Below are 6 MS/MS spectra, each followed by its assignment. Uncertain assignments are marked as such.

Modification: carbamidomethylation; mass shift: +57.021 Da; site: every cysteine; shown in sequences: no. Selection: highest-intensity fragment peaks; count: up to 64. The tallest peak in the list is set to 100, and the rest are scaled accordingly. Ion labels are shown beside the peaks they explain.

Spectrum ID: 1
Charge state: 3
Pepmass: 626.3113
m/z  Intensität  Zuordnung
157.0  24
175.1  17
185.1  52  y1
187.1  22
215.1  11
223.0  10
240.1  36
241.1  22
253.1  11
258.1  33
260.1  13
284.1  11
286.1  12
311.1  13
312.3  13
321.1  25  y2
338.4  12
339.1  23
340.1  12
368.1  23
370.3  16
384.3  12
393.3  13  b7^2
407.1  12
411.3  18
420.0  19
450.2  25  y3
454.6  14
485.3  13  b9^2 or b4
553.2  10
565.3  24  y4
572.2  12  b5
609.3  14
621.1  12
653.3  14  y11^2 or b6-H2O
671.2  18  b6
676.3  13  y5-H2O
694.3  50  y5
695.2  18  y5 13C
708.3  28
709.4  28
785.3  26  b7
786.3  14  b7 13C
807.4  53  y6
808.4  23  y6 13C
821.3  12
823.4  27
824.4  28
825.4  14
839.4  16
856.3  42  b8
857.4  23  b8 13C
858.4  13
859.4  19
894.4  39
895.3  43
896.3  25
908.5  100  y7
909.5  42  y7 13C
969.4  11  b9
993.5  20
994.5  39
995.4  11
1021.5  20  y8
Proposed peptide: TMHDSVNALTLEDEK[+8.0142]R[+10.0083], near certain

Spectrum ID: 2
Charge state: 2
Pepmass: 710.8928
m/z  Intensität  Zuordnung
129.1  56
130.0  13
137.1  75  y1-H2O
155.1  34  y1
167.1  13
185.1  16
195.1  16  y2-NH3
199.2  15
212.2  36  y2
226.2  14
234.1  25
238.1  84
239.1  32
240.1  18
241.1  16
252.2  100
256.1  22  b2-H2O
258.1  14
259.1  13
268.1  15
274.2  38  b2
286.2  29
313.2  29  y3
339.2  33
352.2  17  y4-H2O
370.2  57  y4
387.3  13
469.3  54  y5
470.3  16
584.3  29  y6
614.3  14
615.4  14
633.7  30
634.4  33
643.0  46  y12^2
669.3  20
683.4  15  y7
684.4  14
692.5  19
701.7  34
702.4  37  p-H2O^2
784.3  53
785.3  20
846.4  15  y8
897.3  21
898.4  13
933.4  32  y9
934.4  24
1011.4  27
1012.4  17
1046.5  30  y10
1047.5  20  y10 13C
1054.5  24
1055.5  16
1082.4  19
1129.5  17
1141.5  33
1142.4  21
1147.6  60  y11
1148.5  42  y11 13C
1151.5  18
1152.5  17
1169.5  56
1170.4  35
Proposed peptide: K[+8.0142]HTLSYVDVGTGK[+8.0142], near certain

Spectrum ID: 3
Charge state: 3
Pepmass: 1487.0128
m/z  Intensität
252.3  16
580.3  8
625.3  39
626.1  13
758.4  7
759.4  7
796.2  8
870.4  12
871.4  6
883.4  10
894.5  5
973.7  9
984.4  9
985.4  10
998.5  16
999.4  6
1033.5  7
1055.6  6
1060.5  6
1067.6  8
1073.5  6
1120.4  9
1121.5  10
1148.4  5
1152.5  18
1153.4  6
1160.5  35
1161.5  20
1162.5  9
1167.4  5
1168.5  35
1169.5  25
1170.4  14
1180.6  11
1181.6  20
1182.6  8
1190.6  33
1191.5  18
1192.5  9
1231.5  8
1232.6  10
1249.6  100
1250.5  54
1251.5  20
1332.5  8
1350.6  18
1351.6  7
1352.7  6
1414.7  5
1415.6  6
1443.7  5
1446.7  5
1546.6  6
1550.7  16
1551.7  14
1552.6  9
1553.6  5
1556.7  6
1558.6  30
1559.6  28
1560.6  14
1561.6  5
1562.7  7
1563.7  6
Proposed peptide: no reliable match

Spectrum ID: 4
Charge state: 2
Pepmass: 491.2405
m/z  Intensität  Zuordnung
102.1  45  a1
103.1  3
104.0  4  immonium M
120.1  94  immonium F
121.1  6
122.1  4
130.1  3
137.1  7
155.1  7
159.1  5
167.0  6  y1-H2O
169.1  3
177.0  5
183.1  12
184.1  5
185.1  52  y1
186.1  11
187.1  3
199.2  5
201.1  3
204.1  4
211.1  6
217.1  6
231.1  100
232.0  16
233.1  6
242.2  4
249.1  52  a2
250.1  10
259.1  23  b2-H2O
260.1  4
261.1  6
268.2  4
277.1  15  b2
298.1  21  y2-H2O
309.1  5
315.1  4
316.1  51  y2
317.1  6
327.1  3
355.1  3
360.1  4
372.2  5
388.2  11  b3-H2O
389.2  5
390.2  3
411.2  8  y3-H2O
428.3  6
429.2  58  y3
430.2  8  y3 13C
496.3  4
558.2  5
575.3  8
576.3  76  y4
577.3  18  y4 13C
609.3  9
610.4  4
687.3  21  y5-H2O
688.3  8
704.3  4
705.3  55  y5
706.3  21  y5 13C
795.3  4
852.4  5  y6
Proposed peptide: EFEFLMR[+10.0083], near certain

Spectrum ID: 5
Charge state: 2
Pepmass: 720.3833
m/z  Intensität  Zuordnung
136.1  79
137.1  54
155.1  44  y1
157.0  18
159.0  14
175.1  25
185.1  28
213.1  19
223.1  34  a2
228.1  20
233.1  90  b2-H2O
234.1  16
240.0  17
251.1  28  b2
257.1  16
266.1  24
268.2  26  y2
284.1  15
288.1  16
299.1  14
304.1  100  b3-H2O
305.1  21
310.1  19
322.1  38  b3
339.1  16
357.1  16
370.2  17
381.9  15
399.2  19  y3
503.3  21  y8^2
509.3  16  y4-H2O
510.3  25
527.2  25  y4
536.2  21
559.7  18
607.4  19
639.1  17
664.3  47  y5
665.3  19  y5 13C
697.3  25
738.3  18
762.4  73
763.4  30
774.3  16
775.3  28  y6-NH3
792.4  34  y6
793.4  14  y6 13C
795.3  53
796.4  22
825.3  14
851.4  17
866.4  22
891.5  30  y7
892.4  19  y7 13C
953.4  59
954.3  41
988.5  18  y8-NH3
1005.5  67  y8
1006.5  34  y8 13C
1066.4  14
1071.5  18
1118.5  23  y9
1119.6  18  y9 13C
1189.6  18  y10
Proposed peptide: YSALNVQHQMLK[+8.0142], near certain

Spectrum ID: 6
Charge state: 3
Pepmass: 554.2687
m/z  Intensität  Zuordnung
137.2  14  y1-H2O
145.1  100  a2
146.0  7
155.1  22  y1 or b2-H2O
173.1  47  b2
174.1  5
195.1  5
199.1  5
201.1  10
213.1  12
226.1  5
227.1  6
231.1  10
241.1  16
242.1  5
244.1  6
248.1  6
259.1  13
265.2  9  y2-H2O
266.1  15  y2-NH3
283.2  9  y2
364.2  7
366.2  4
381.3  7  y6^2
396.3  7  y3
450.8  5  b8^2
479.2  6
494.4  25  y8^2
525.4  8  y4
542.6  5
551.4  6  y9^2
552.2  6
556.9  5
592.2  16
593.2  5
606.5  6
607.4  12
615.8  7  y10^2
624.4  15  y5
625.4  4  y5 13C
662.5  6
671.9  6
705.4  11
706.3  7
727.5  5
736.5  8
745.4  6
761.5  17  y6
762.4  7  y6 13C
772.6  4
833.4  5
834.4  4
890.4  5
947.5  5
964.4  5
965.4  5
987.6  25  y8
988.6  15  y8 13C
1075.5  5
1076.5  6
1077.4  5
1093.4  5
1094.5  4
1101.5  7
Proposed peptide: TAEEENPEHVEIQK[+8.0142], near certain

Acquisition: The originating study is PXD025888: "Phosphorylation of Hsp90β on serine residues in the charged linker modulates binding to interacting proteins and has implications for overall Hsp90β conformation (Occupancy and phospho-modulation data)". The specimen is from Homo sapiens. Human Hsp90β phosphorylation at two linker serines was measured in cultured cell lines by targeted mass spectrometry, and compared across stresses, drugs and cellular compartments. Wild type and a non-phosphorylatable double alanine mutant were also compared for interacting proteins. Instrument of acquisition: Orbitrap Fusion. Fragments were measured at unit resolution, so match them within 0.5 m/z.